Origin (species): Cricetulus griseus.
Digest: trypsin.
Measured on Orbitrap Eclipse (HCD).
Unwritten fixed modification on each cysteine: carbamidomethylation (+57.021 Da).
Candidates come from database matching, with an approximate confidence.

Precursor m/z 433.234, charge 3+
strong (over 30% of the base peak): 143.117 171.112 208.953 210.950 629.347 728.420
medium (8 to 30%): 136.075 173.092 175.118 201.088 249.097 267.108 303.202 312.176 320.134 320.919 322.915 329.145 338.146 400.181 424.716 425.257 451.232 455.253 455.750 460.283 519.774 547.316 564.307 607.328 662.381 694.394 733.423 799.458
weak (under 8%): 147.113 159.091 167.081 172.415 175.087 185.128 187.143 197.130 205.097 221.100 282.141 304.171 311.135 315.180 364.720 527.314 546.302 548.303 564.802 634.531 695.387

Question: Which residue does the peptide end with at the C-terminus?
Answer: That is arginine (R).

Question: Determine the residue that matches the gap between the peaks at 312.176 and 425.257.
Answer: It works out to 113.081, which fits leucine or isoleucine (L/I) (residue mass 113.084).

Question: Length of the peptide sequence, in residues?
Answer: 12 residues long.

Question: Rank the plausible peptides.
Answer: GLAEQAVGFIHR
Confidence: 0.90

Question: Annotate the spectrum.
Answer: {"143.117": "a2", "171.112": "b2", "173.092": "AE-CO internal", "175.118": "y1", "185.128": "LA internal", "201.088": "AE internal", "205.097": "GF internal", "311.135": "AEQ-H2O internal", "312.176": "y2", "315.180": "y5²⁺", "329.145": "AEQ internal", "364.720": "y6²⁺", "400.181": "AEQA internal", "425.257": "y3", "455.750": "y8-NH3²⁺", "519.774": "y9-H2O²⁺", "564.307": "y10²⁺", "629.347": "y5", "728.420": "y6", "799.458": "y7"}

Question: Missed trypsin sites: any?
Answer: Missed sites: 0.

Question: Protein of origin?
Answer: Steryl-sulfatase (LOC113838854, A0A9J7K1Z7), residues 331 to 342.

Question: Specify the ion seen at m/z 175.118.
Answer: The ion y1 gives the peak at m/z 175.118; it corresponds to the last residue (R), charge 1+.

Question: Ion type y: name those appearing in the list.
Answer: y1, y2, y3, y5, y6, y7 and y10.